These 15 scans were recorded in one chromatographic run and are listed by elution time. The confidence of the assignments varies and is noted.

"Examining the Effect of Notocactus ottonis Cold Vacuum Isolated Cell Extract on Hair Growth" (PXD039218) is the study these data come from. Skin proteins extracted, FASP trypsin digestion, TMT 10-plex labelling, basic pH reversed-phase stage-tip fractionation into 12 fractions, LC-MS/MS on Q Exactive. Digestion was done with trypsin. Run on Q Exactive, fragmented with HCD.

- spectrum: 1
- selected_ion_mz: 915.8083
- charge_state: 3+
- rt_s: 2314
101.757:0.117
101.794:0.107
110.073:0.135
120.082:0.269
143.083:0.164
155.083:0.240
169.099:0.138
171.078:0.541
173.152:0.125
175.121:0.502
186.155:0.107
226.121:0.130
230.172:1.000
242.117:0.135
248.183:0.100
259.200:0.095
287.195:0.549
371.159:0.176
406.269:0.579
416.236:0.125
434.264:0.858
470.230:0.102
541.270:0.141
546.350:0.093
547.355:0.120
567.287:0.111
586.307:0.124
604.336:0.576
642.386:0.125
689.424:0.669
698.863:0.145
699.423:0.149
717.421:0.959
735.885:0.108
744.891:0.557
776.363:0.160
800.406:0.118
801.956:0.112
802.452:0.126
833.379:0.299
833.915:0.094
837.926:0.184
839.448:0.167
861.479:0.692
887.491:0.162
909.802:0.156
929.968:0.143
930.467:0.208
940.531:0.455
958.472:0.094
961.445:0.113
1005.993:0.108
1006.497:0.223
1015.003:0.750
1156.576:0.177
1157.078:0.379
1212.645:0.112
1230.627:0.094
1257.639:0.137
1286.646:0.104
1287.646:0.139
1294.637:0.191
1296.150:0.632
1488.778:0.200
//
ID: [TMT6plex]-GFP[Oxidation]GLP[Oxidation]GPSGEP[Oxidation]GK[TMT6plex]QGPSGSSGER (more likely than not)
Observed mass: 2744.403 Da
Peak assignments: 230.172: whole tag; 717.421: b5; 434.264: b2; 1015.003: y19 2+; 689.424: a5; 406.269: a2; 604.336: b4; 744.891: y13 2+; 287.195: b1; 171.078: internal P[Oxidation]G; 175.121: y1; 1157.078: y22 2+ 13C; 833.379: y9; 120.082: imm F; 155.083: internal GP; 1006.497: y19-NH3 2+; 930.467: y17 2+ 13C; 1488.778: y13; 837.926: y15 2+; 1156.576: y22 2+; 371.159: internal PSGE; 143.083: internal P[Oxidation]G-CO; 887.491: b7; 776.363: y8; 909.802: precursor-H2O 3+; 929.968: y17 2+; 1257.639: b11; 242.117: internal GPS; 800.406: y14-H2O 2+; 961.445: y10; 1005.993: y19-H2O 2+; 735.885: y13-H2O 2+; 259.200: a1; 958.472: y18 2+

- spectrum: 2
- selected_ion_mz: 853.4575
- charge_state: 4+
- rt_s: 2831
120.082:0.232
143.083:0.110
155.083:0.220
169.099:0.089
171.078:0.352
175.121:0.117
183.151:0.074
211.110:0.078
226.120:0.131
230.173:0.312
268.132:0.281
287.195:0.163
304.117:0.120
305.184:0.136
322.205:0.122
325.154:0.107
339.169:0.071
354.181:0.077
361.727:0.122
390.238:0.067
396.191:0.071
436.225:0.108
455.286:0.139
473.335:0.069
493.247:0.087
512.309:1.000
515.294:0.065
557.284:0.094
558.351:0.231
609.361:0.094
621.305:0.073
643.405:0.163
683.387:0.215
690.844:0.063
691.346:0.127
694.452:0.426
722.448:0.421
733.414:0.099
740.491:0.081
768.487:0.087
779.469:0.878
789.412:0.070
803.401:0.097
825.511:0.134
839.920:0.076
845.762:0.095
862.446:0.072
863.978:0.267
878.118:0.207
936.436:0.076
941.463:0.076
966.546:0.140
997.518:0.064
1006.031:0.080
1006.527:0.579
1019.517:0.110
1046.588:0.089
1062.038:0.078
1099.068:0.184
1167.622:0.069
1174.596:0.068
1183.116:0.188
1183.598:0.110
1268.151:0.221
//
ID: no peptide assigned
Observed mass: 3409.801 Da

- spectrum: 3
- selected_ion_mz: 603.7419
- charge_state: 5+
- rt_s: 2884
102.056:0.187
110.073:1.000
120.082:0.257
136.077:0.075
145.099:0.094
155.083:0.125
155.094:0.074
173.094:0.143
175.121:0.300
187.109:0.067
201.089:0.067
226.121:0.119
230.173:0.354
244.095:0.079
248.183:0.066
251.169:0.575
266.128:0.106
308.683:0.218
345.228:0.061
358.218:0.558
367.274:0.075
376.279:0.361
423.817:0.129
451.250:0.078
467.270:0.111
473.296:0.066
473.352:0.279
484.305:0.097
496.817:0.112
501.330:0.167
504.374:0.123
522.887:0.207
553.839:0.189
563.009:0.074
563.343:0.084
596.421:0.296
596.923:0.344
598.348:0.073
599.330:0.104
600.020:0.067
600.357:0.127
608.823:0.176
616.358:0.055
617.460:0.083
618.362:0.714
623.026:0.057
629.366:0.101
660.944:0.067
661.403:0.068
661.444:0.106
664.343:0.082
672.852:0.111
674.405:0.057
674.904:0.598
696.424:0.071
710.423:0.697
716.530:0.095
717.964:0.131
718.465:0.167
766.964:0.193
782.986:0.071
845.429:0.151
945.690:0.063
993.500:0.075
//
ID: [TMT6plex]-LK[TMT6plex]YENELALHQSVEADVN[Deamidated]GLRR at M+1 (more likely than not)
Observed mass: 3013.673 Da (M+1 peak)
Peak assignments: 110.073: imm H; 618.362: b6 2+; 710.423: b8 2+; 674.904: b7 2+; 251.169: y4 2+; 358.218: y6 2+; 230.173: whole tag; 175.121: y1; 308.683: y5 2+; 766.964: b9 2+; 553.839: b5 2+; 102.056: imm E; 608.823: y11 2+; 501.330: y4; 173.094: internal EA-CO; 600.357: b11 3+ 13C; 496.817: b4 2+; 672.852: y12 2+; 266.128: internal HQ; 599.330: y5-NH3; 484.305: y4-NH3; 664.343: y12-NH3 2+; 244.095: internal EN; 451.250: y8 2+; 136.077: imm Y; 201.089: internal EA; 600.020: b11 3+; 187.109: internal SV; 616.358: y5

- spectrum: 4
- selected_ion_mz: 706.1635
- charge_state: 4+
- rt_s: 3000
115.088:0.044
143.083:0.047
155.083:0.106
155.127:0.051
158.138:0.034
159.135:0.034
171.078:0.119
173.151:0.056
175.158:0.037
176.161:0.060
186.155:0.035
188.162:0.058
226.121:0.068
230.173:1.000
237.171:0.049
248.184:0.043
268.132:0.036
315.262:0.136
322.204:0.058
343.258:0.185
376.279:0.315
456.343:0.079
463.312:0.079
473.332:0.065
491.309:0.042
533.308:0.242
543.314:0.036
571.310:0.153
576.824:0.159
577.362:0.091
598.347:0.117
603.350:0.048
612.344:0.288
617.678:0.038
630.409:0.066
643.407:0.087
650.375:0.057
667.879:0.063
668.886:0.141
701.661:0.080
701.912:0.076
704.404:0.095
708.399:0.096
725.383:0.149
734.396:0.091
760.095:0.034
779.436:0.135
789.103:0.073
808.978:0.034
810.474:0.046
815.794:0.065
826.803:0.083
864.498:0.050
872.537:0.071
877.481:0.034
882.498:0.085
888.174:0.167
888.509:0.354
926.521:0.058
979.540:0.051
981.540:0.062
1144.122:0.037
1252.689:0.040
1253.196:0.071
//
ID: [TMT6plex]-IISSIEQK[TMT6plex]EENK[TMT6plex]GGEDK[TMT6plex] at M+1 (about even) or [TMT6plex]-IISSIEQ[Deamidated]K[TMT6plex]EENK[TMT6plex]GGEDK[TMT6plex] (less likely) or [TMT6plex]-IISSIEQK[TMT6plex]EEN[Deamidated]K[TMT6plex]GGEDK[TMT6plex] (less likely)
Observed mass: 2820.625 Da (M+1 peak)
Peak assignments for the first candidate: 230.173: whole tag; 376.279: y1; 343.258: b1; 315.262: a1; 734.396: y5; 826.803: y16 3+; 701.661: precursor-NH3 4+; 456.343: b2; 701.912: precursor-NH3 4+ 13C; 789.103: y15 3+; 872.537: b6; 630.409: b4; 815.794: b16 3+; 667.879: y8 2+; 650.375: y11 3+; 603.350: y7 2+; 491.309: y2; 760.095: y14 3+

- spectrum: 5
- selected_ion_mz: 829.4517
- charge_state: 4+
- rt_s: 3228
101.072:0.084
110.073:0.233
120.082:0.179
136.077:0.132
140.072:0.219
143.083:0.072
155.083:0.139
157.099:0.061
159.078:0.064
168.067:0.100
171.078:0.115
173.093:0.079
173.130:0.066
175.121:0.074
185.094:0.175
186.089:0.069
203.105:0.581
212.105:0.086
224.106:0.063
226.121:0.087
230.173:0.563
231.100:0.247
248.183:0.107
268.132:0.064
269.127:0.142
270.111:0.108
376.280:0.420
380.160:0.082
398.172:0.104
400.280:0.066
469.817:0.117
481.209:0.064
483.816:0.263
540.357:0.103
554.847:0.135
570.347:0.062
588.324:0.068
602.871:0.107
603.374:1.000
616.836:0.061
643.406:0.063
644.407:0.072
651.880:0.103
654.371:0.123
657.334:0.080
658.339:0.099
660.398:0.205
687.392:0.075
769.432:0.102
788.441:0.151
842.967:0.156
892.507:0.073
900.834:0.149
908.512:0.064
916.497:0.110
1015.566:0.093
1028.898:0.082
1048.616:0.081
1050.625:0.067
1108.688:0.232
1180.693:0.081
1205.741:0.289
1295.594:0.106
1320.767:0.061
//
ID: TEGGATVTVK[TMT6plex]DDQVFSMNPPK[TMT6plex]YDK[TMT6plex] (highly likely)
Theoretical neutral mass: 3313.7473 Da; Cleavages seen: 9 of 23; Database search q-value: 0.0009; Observed mass: 3313.778 Da
Peak assignments: 603.374: y6 2+; 203.105: a2; 230.173: whole tag; 376.280: y1; 1205.741: y6; 231.100: b2; 1108.688: y5; 660.398: y7 2+; 120.082: imm F; 842.967: y10 2+; 155.083: internal AT-H2O; 554.847: y5 2+; 136.077: imm Y; 654.371: y3; 270.111: b3-H2O; 398.172: b5-H2O; 651.880: y7-NH3 2+; 769.432: y9 2+; 212.105: internal NP; 101.072: imm Q; 1028.898: y22 3+; 173.093: internal AT; 687.392: internal VK[TMT6plex]DD; 892.507: y11 2+; 186.089: internal GGA; 588.324: internal K[TMT6plex]DD

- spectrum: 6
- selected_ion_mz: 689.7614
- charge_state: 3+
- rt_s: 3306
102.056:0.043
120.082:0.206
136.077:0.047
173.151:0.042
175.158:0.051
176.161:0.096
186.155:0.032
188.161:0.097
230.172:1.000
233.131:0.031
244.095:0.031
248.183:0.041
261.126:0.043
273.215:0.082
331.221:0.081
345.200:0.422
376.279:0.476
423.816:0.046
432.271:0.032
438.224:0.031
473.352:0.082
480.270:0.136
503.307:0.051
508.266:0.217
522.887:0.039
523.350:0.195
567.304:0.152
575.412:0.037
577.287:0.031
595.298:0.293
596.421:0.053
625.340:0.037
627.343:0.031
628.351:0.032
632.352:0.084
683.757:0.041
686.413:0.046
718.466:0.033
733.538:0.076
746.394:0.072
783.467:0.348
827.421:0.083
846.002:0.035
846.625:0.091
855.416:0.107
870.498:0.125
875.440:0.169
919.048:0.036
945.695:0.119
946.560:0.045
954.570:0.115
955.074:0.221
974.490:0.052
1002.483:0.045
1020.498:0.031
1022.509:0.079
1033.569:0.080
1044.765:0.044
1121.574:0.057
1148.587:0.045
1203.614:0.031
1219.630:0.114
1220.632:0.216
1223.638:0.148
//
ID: [TMT6plex]-TTAENEFVVLK[TMT6plex]K[TMT6plex] at M+1 (almost certain)
Theoretical neutral mass: 2065.2392 Da; Cleavages seen: 11 of 11; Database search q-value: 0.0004; Observed mass: 2066.262 Da (M+1 peak)
Peak assignments: 230.172: whole tag; 376.279: y1; 120.082: imm F; 875.440: b6; 945.695: y4; 846.625: y3; 632.352: b4; 473.352: y4 2+; 331.221: b1; 1022.509: b7; 733.538: y2; 746.394: b5; 1121.574: b8; 596.421: y6 2+; 503.307: b3; 423.816: y3 2+; 1044.765: y5; 102.056: imm E; 683.757: precursor-NH3 3+; 522.887: y5 2+; 846.002: b11 2+; 432.271: b2; 1203.614: b9-NH3

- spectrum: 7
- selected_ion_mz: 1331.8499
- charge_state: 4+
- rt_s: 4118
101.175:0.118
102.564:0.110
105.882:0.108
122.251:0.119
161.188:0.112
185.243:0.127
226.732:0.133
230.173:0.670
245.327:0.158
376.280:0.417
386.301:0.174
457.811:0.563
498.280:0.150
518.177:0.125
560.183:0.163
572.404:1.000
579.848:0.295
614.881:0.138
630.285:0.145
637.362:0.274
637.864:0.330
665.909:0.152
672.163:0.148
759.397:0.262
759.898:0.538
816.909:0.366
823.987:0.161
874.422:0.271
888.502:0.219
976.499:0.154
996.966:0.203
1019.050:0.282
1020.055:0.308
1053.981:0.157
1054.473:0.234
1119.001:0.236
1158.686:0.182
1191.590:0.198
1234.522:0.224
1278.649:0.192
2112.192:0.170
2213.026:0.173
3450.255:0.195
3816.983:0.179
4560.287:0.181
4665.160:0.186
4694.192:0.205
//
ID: [TMT6plex]-VK[TMT6plex]LDEDDEDDDEDDEDDEDDDDDDFDEEETEEK[TMT6plex]VPVK[TMT6plex] at M+3 (highly likely)
Theoretical neutral mass: 5320.2893 Da; Cleavages seen: 11 of 36; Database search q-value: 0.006; Observed mass: 5323.370 Da (M+3 peak)
Peak assignments: 572.404: y3; 230.173: whole tag; 457.811: b4 2+; 759.898: b9 2+ 13C; 376.280: y1; 816.909: b10 2+; 637.864: b7 2+ 13C; 579.848: b6 2+; 1019.050: y13 2+; 637.362: b7 2+; 874.422: b11 2+; 759.397: b9 2+; 1191.590: y16 2+; 1158.686: b6; 1053.981: b14 2+

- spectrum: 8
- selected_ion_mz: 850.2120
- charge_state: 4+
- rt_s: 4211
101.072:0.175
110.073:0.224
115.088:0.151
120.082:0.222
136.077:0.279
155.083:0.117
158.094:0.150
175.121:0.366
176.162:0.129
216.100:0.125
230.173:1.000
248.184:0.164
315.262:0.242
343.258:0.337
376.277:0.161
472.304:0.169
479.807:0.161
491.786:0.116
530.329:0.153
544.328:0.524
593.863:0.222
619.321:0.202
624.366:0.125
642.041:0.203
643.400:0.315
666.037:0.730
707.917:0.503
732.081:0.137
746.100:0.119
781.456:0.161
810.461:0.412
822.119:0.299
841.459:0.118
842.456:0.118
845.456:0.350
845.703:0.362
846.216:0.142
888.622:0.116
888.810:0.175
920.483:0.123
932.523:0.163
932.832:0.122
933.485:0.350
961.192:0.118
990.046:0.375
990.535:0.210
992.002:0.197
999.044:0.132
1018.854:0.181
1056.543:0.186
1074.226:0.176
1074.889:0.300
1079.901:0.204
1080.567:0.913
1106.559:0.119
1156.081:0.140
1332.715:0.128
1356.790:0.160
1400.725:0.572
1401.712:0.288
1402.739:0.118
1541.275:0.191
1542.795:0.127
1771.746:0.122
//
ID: [TMT6plex]-LEEK[TMT6plex]EVVEFYRDPQLESNLSQAASR at M+2 (almost certain)
Theoretical neutral mass: 3394.7774 Da; Cleavages seen: 13 of 24; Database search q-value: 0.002; Observed mass: 3396.819 Da (M+2 peak)
Peak assignments: 230.173: whole tag; 666.037: b12 3+; 1400.725: y13; 544.328: b5 2+; 707.917: b8 2+; 990.046: b12-NH3 2+; 175.121: y1; 845.703: precursor-NH3 4+ 13C; 845.456: precursor-NH3 4+; 933.485: y9; 343.258: b1; 643.400: b7 2+; 136.077: imm Y; 315.262: a1; 593.863: b6 2+; 120.082: imm F; 619.321: y6; 101.072: imm Q; 888.810: b18 3+; 472.304: b2; 932.523: b11-NH3 2+; 479.807: b4 2+; 781.456: b9 2+; 158.094: y1-NH3; 1332.715: b18 2+; 216.100: internal SQ

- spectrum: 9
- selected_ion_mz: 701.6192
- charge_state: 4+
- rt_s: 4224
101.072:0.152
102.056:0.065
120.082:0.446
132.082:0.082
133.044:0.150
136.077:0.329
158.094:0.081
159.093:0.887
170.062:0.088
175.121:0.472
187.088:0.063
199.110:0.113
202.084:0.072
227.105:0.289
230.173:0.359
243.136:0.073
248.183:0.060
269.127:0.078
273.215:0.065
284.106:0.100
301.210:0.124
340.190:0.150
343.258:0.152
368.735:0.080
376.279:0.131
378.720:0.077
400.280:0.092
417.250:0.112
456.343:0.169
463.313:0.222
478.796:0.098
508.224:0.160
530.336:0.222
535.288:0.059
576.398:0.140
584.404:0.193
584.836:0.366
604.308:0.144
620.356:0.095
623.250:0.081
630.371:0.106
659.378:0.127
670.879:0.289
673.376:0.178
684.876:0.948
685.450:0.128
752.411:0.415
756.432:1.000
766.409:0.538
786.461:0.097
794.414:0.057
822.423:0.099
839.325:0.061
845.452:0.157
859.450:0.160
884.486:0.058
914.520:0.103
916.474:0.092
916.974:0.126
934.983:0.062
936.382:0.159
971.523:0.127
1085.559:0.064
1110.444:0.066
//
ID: [TMT6plex]-AVTELGRPDAEYWNSQPEILER at M+1 (almost certain)
Theoretical neutral mass: 2801.4187 Da; Cleavages seen: 16 of 21; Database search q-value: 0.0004; Observed mass: 2802.448 Da (M+1 peak)
Peak assignments: 756.432: y6; 684.876: b11 2+; 159.093: imm W; 766.409: b12 2+; 175.121: y1; 584.836: b9 2+; 230.173: whole tag; 136.077: imm Y; 227.105: internal PE; 530.336: y4; 859.450: b13 2+; 101.072: imm Q; 340.190: internal PEI; 971.523: y8; 659.378: y5; 916.974: b14 2+ 13C; 301.210: b1; 199.110: internal PE-CO; 417.250: y3; 630.371: b4; 478.796: b7 2+; 620.356: b10 2+; 400.280: b2; 916.474: b14 2+; 158.094: y1-NH3; 378.720: y6 2+; 243.136: internal EL; 202.084: internal NS; 273.215: a1; 102.056: imm E; 884.486: y7

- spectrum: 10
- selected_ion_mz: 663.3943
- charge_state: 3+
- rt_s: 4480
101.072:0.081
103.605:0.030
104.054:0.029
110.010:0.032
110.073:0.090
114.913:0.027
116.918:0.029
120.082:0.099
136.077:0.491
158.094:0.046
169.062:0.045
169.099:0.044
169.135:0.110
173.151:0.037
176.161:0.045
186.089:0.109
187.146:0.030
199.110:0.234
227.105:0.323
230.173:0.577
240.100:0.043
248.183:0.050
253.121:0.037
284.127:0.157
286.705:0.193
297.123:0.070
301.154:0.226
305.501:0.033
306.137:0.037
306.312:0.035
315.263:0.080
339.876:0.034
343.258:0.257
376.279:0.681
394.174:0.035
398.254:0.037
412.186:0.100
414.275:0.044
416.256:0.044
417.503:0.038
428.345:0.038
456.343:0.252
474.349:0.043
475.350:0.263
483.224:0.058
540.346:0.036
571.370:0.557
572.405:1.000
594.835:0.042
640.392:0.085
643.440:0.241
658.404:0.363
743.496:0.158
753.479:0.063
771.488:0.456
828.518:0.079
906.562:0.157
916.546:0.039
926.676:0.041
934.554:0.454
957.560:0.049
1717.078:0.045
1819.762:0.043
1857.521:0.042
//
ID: [TMT6plex]-LIN[Deamidated]SLYPEGQAPVK[TMT6plex] (highly likely) or [TMT6plex]-LIN[Deamidated]SLYPEQGAPVK[TMT6plex] (less likely)
The peaks leave doubt about the order of one residue pair.
Theoretical neutral mass: 1987.1396 Da; Cleavages seen: 12 of 13; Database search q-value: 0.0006; Observed mass: 1987.161 Da
Peak assignments for the first candidate: 572.405: y3; 376.279: y1; 230.173: whole tag; 571.370: b3; 136.077: imm Y; 771.488: b5; 934.554: b6; 658.404: b4; 227.105: internal PE; 475.350: y2; 343.258: b1; 456.343: b2; 643.440: y4; 199.110: internal PE-CO; 286.705: y3 2+; 743.496: a5; 906.562: a6; 284.127: internal PEG; 186.089: internal GQ; 412.186: internal PEGQ; 640.392: b4-H2O; 101.072: imm Q; 315.263: a1; 828.518: y6; 753.479: b5-H2O; 483.224: internal PEGQA; 957.560: y7; 158.094: internal GQ-CO; 169.099: internal AP; 916.546: b6-H2O; 428.345: a2

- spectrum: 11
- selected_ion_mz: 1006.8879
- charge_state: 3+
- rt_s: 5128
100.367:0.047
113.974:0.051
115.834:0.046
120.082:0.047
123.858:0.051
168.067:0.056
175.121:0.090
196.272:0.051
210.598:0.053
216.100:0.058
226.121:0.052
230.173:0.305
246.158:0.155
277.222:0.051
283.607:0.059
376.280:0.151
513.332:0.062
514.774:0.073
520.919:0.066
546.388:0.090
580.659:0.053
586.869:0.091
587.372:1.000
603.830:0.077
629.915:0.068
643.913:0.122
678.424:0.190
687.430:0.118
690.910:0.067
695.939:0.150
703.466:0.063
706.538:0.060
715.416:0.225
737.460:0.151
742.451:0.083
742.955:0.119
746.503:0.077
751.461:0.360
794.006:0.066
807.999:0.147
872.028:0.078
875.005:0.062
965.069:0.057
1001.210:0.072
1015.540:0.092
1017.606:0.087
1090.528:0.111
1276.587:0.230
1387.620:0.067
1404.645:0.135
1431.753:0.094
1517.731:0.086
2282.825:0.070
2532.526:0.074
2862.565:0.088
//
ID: [TMT6plex]-KK[TMT6plex]LETDISQIQGEMEDIVQEAR (more likely than not) or K[TMT6plex]K[TMT6plex]LETDISQIQGEMEDIVQEAR (less likely)
These differ only in where the modification sits.
Observed mass: 3017.642 Da
Peak assignments for the first candidate: 587.372: b6 2+; 751.461: b9 2+; 230.173: whole tag; 1276.587: y11; 715.416: y6; 678.424: b8-H2O 2+; 246.158: y2; 807.999: b10 2+; 1404.645: y12; 643.913: b7 2+; 742.955: b9-NH3 2+; 687.430: b8 2+; 1090.528: y9; 175.121: y1; 1517.731: y13; 742.451: b9-H2O 2+; 872.028: b11 2+; 1001.210: precursor-NH3 3+; 1387.620: y12-NH3; 216.100: internal SQ; 965.069: b13 2+

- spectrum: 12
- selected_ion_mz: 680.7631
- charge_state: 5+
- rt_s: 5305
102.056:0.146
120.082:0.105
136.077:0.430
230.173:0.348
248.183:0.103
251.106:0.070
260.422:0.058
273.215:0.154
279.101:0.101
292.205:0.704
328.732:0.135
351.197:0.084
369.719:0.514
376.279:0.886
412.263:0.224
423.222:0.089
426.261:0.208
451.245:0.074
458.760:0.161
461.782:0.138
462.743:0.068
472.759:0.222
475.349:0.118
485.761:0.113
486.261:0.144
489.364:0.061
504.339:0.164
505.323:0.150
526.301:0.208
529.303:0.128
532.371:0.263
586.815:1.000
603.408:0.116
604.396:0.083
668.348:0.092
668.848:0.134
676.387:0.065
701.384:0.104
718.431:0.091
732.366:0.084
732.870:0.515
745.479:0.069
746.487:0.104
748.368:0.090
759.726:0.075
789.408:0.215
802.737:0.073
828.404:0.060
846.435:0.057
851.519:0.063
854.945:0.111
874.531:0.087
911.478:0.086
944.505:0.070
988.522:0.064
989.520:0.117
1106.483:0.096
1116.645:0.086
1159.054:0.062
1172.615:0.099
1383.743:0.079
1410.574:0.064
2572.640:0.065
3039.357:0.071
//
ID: [TMT6plex]-RAEDGSVIDYELIDQDARELYDAGVK[TMT6plex] at M+1 (almost certain)
Theoretical neutral mass: 3397.7407 Da; Cleavages seen: 14 of 25; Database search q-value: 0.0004; Observed mass: 3398.779 Da (M+1 peak)
Peak assignments: 586.815: b9 2+; 376.279: y1; 732.870: b11 2+; 136.077: imm Y; 230.173: whole tag; 532.371: y3; 472.759: b7 2+; 789.408: b12 2+; 102.056: imm E; 668.848: b10 2+ 13C; 529.303: b8 2+; 475.349: y2; 603.408: y4; 854.945: y13 2+; 701.384: b4; 279.101: internal DY; 1172.615: b9; 668.348: b10 2+; 718.431: y5; 423.222: b6 2+; 911.478: y14 2+; 351.197: b4 2+; 944.505: b7; 251.106: internal DY-CO; 828.404: b6-NH3; 846.435: y13-NH3 2+

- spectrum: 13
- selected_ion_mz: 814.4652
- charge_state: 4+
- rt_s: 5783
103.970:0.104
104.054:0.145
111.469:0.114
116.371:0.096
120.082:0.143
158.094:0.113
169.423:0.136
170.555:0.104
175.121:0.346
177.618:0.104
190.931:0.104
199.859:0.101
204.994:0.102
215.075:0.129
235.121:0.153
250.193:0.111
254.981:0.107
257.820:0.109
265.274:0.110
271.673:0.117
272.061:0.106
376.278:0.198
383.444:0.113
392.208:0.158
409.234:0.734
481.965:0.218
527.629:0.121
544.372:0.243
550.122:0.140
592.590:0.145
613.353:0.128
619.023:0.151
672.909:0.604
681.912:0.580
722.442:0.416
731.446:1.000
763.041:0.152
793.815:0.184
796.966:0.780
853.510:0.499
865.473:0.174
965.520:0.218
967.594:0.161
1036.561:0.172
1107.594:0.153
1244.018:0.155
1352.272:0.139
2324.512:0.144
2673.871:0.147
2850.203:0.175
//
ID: [TMT6plex]-K[TMT6plex]FITPESTVMLLEAQAATGGIIDPHR at M+1 (highly likely)
Theoretical neutral mass: 3252.7946 Da; Cleavages seen: 9 of 25; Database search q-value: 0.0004; Observed mass: 3253.832 Da (M+1 peak)
Peak assignments: 731.446: b9 2+; 796.966: b10 2+; 409.234: y3; 672.909: b8-H2O 2+; 681.912: b8 2+; 853.510: b11 2+; 722.442: b9-H2O 2+; 175.121: y1; 965.520: y9; 1036.561: y10; 392.208: y3-NH3; 235.121: internal PH; 1107.594: y11; 104.054: imm M; 120.082: imm F; 158.094: y1-NH3

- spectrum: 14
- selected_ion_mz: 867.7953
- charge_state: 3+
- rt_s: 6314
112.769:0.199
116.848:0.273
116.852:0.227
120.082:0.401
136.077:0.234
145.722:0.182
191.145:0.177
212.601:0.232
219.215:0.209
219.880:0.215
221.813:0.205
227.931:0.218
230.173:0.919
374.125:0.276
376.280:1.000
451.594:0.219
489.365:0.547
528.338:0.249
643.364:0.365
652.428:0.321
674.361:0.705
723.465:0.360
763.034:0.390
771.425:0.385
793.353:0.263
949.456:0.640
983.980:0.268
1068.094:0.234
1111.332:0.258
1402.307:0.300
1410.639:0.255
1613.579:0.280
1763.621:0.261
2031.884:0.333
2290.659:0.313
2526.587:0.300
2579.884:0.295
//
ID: [TMT6plex]-SDLEM[Oxidation]QIESLN[Deamidated]EELAYLK[TMT6plex] at M+1 (highly likely)
Theoretical neutral mass: 2599.3344 Da; Cleavages seen: 6 of 17; Observed mass: 2600.364 Da (M+1 peak)
Peak assignments: 376.280: y1; 230.173: whole tag; 674.361: b4; 949.456: b6; 489.365: y2; 723.465: y4; 652.428: y3; 374.125: internal N[Deamidated]EE; 136.077: imm Y

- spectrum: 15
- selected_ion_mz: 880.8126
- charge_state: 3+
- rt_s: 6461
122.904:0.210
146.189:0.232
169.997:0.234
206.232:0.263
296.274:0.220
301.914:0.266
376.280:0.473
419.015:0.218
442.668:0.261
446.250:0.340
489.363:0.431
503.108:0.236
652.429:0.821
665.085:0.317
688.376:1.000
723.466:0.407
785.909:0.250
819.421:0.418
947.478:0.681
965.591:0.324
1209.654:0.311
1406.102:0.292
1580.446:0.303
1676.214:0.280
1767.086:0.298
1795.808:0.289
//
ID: [TMT6plex]-TDLEMQIEQLN[Deamidated]EELAYLK[TMT6plex] at M+1 (more likely than not)
Observed mass: 2639.416 Da (M+1 peak)
Peak assignments: 688.376: b4; 652.429: y3; 947.478: b6; 376.280: y1; 489.363: y2; 819.421: b5; 723.466: y4; 446.250: b2; 965.591: y6; 1209.654: y8